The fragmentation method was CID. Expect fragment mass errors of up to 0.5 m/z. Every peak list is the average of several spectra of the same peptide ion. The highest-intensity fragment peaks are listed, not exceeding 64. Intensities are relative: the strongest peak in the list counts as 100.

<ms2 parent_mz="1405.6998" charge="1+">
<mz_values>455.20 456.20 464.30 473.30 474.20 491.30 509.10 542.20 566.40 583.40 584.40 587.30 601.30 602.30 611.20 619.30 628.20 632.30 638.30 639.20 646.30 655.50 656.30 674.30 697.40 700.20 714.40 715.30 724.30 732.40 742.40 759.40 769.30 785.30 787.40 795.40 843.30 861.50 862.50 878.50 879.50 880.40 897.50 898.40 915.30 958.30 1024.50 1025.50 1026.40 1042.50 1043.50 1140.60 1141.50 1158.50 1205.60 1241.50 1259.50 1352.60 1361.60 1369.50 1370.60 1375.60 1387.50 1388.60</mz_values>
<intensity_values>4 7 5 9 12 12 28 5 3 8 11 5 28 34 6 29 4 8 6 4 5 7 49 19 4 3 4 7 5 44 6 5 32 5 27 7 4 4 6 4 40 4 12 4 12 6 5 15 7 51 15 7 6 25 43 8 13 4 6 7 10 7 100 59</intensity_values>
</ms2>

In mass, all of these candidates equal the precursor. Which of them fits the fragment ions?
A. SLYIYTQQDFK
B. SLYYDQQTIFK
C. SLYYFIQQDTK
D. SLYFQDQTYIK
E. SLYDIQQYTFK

The answer is SLYYFIQQDTK, option C.

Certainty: very strong
Marked peaks:
y4-H2O: 473.30
y4-NH3: 474.20
y4: 491.30
y5-H2O: 601.30
y5-NH3: 602.30
y5: 619.30
b5-H2O: 656.30
b5: 674.30
y6: 732.40
b6-H2O: 769.30
b6: 787.40
y7: 879.50
y7 M+1: 880.40
b7-H2O: 897.50
b7-H2O M+1: 898.40
b8-H2O: 1025.50
b8-H2O M+1: 1026.40
y8: 1042.50
b9: 1158.50
y9: 1205.60
b10: 1259.50